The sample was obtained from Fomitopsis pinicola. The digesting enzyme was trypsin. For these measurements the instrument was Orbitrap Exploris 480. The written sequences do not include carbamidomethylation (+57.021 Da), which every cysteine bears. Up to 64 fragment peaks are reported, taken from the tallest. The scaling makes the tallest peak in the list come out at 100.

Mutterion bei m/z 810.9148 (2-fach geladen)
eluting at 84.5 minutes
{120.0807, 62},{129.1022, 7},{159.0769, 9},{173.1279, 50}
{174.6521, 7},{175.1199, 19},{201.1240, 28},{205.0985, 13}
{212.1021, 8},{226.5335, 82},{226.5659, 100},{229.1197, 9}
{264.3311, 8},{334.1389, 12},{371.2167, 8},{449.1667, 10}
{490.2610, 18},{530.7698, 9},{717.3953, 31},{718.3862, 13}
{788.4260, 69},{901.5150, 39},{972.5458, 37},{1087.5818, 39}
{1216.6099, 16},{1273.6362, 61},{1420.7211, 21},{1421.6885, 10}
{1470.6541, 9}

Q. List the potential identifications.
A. SLFGEDALANLSVER
Assignment confidence: 99%
Could also be: none close

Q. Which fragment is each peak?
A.
788.4260	y7
120.0807	imm. F
1273.6362	y12
173.1279	a2
1087.5818	y10
901.5150	y8
972.5458	y9
717.3953	y6
201.1240	b2
1420.7211	y13
175.1199	y1
490.2610	y4
1216.6099	y11
205.0985	int(FG)
334.1389	int(FGE)
449.1667	int(FGED)
229.1197	int(VE)

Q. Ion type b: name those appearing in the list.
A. b2.

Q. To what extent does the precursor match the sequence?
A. We calculate m/z 810.9150, so the error is -0.3 ppm.